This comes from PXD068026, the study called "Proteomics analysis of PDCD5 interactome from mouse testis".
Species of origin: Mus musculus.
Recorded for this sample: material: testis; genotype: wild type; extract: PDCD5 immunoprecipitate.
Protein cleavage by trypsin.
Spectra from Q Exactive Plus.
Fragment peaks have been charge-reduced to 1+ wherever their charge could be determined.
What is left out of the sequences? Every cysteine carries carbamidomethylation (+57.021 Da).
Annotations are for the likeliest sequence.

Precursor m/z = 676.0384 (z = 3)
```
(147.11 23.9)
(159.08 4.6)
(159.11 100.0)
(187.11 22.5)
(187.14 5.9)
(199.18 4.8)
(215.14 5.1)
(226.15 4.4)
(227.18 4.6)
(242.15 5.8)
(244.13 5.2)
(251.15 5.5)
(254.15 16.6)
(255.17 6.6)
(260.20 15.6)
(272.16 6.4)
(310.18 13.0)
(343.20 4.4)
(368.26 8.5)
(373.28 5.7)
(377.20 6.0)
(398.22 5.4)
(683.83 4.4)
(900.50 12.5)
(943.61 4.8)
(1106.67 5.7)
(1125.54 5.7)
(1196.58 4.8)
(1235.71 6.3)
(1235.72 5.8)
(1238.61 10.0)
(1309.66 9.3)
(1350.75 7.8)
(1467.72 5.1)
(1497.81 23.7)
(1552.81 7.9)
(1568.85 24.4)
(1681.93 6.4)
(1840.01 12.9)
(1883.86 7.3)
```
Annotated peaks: 159.11 = a2; 1568.85 = y13; 147.11 = y1; 1497.81 = y12; 187.11 = b2; 254.15 = int. GTL-H2O; 260.20 = y2; 1840.01 = y16; 1350.75 = y11; 1681.93 = y14; 272.16 = int. GTL; 1235.71 = y10; 187.14 = y3++; 1106.67 = y9; 373.28 = y3; 244.13 = b3; 215.14 = int. TL; 943.61 = y8; 199.18 = int. LI-CO; 227.18 = int. LI; 159.08 = int. GT; 343.20 = int. GTLA
Best match: SVGTLAFDEYGRPFLIIK [99%]
Precursor mass error: -0.1 ppm | Bond coverage: 12 of 17 | Protein: T-complex protein 1 subunit epsilon (Cct5, P80316) | Position in protein: 3-20 | Observed mass: 2025.093 Da | Specificity: one end was not made by the enzyme